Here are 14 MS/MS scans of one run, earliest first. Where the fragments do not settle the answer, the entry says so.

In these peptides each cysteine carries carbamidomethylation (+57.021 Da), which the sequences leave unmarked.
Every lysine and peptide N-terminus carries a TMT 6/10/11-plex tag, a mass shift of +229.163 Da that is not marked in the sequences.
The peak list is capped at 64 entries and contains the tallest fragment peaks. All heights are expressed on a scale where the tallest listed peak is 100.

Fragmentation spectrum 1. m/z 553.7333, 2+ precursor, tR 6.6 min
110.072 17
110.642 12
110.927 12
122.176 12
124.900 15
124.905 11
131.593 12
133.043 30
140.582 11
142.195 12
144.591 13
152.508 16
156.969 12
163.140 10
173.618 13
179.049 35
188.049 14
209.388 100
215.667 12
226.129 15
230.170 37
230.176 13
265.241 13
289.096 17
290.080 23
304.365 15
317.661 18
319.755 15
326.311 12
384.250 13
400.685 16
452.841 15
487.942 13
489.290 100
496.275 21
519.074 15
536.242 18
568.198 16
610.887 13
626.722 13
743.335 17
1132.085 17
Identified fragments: -
Match: no reliable match

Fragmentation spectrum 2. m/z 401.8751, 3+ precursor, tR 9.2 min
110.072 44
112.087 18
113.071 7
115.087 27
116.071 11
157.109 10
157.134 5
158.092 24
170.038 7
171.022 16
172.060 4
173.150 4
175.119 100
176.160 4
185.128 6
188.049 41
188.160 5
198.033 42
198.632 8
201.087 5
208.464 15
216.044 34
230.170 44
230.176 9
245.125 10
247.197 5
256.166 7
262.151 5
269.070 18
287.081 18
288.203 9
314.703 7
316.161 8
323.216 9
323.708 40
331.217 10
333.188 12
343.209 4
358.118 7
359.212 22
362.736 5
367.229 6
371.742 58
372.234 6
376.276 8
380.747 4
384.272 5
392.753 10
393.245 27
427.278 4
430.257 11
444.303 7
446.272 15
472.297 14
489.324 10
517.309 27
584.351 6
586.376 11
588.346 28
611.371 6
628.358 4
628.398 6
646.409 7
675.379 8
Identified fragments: -
Match: none found

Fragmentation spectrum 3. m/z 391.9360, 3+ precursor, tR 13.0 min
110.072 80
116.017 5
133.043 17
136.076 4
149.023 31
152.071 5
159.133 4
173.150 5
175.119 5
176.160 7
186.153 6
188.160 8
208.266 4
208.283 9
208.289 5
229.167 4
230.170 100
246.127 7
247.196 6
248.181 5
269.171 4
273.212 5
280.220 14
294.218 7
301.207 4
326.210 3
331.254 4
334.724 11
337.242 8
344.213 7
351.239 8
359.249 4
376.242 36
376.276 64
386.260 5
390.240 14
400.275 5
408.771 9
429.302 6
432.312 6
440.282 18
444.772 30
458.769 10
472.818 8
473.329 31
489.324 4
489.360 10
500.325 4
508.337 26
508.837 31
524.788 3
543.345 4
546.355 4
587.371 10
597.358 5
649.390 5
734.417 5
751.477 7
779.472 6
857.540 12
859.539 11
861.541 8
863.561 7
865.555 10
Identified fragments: -
Match: not identified

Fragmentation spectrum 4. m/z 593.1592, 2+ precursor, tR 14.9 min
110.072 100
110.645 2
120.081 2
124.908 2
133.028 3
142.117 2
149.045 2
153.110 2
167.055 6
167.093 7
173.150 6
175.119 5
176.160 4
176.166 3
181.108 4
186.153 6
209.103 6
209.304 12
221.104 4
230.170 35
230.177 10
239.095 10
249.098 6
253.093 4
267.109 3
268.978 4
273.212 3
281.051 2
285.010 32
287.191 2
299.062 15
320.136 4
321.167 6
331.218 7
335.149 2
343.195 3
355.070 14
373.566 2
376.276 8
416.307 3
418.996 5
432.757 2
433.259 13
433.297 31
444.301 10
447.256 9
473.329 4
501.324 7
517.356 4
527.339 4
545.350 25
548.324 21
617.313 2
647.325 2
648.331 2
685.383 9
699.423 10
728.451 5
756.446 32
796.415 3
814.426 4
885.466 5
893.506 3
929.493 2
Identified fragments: -
Match: not identified

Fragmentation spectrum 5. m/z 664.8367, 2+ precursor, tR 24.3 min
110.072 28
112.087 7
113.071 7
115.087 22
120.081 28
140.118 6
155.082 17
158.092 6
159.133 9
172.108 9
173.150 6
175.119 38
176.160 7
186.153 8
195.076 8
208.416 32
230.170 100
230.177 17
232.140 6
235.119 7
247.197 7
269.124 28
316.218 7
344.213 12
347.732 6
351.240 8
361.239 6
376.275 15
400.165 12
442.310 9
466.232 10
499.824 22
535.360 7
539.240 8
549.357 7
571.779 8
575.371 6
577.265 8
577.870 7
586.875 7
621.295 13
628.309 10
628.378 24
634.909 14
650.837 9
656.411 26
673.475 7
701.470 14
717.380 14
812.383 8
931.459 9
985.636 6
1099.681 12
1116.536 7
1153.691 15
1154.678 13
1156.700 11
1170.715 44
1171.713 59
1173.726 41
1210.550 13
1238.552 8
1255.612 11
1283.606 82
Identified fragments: -
Match: unassigned

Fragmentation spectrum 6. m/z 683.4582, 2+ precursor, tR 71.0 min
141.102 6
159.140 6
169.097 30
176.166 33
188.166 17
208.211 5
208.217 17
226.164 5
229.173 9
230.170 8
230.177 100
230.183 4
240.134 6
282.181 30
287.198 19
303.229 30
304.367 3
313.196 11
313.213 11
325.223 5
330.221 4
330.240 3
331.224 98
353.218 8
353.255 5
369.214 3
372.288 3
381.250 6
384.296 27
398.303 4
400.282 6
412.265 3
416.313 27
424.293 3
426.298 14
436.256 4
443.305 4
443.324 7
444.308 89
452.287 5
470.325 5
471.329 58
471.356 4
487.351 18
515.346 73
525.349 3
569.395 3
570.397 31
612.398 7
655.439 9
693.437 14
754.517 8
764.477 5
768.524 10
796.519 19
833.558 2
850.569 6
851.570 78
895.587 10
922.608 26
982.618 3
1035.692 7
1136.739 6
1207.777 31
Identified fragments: -
Match: not identified

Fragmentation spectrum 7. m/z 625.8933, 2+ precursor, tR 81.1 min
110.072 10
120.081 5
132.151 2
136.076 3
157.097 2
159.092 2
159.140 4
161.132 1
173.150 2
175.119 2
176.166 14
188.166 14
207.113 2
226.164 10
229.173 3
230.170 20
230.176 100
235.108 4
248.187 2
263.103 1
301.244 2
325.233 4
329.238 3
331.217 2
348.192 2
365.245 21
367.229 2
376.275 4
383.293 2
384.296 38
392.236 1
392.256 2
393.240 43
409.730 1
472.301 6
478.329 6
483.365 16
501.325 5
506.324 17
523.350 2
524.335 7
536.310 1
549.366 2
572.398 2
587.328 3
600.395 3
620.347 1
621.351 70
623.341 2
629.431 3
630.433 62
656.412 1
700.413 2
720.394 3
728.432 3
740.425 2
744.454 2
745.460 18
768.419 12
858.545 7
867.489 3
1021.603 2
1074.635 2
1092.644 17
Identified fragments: -
Match: no reliable match

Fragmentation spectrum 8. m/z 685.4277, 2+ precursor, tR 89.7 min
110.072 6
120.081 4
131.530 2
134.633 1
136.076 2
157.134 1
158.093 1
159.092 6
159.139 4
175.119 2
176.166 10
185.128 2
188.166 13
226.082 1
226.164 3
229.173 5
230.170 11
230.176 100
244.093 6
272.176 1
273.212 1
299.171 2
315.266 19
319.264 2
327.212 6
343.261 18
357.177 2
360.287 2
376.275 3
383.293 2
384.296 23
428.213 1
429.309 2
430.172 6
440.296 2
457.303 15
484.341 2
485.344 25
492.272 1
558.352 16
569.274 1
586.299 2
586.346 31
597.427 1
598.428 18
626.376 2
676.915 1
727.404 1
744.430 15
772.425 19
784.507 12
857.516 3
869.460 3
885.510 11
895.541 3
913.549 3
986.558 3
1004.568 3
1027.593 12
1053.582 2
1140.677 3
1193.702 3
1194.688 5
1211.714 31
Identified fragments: -
Match: not identified

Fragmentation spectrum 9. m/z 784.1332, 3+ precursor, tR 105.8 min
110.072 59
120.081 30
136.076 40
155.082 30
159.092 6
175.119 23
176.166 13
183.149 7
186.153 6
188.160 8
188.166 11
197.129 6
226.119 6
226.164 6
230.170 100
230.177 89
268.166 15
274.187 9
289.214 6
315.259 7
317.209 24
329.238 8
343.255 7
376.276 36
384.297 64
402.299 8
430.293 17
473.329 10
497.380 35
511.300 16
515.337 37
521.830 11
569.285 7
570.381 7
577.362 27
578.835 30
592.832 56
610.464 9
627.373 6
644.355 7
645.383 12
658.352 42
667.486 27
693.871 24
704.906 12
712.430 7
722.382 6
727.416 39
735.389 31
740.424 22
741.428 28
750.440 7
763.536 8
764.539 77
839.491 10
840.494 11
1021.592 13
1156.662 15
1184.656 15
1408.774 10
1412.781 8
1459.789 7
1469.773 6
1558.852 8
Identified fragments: -
Match: no reliable match

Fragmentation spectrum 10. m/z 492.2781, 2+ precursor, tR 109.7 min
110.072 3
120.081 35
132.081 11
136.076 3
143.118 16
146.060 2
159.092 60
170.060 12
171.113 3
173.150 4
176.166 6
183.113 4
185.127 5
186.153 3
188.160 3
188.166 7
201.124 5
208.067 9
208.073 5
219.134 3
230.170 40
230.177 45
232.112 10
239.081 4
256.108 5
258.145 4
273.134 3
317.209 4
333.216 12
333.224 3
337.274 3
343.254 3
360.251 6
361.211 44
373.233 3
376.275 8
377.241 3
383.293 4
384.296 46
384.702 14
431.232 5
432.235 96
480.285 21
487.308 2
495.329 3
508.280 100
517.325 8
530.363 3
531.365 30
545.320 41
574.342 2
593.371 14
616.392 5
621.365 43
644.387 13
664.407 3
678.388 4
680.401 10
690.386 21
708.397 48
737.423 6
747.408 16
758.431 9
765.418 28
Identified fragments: {"y(2)": 219.13, "b(1)": 361.21, "b(2)": 508.28, "b(3)": 621.37, "b(4)": 708.40, "b(5)": 765.42, "y(2)-H2O": 201.12, "y(3)-H2O": 258.15, "b(4)-H2O": 690.39, "b(5)-H2O": 747.41, "a(1)": 333.22, "a(2)": 480.29, "a(3)": 593.37, "a(4)": 680.40, "a(5)": 737.42, "immonium F": 120.08, "whole tag": 230.17}
Match: MFLSGLS
How sure: low

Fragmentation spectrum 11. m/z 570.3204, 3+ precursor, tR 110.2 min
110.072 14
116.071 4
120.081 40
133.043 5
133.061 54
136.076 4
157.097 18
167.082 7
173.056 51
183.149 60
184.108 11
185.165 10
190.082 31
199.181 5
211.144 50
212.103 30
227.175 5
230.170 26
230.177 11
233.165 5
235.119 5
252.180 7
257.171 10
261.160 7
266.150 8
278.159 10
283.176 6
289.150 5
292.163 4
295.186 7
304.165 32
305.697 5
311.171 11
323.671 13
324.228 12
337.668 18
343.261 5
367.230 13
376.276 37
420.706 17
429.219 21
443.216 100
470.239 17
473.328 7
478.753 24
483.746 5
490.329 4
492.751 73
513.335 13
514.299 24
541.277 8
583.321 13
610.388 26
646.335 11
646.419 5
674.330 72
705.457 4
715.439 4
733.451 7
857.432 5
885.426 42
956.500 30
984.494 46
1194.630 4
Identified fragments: -
Match: none found

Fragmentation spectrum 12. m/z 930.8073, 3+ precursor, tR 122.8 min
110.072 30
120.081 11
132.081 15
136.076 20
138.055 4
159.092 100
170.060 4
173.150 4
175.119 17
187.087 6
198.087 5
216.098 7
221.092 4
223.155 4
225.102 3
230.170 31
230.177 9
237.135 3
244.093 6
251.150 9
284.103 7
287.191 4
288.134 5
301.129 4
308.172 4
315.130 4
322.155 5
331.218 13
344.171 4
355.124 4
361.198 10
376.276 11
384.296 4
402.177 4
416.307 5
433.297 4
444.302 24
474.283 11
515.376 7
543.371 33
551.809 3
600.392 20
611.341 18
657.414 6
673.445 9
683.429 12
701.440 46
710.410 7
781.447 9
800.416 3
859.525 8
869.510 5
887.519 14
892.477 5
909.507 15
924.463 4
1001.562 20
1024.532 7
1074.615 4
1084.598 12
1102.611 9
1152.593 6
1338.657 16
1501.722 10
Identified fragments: -
Match: no reliable match

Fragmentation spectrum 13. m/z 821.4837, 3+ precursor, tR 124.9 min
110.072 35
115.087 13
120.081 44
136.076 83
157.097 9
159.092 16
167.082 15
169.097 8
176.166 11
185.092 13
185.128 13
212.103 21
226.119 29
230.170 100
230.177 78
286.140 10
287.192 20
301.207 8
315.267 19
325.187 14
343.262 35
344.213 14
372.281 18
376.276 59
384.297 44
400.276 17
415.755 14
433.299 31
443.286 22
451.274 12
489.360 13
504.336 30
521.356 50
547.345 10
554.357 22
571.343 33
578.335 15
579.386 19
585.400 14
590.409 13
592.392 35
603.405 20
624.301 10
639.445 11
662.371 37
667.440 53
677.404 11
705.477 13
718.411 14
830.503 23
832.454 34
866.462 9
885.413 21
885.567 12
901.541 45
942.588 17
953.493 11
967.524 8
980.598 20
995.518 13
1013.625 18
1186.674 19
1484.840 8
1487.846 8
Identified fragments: -
Match: unknown

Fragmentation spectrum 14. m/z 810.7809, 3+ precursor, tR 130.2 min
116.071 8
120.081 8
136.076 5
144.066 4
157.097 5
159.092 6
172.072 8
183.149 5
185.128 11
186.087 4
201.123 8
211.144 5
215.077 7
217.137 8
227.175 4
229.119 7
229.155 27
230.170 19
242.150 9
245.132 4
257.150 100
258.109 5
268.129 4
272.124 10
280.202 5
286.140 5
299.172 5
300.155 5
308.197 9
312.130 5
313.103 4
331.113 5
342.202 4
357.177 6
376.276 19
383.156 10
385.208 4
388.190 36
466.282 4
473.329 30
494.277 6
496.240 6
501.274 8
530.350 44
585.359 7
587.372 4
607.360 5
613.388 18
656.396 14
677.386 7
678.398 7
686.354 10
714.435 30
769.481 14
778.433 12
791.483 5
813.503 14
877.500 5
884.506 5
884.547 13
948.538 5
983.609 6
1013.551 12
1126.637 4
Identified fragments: -
Match: no reliable match

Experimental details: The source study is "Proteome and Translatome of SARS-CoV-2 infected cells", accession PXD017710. The sample was prepared from Homo sapiens. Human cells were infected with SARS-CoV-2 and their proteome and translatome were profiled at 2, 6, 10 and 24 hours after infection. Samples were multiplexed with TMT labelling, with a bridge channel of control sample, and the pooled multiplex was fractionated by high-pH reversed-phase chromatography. Conditions of this sample: run type: fraction series; material: cells; fraction: 7. The proteins had been digested by trypsin. For these measurements the instrument was Q Exactive HF and fragmentation was done by HCD.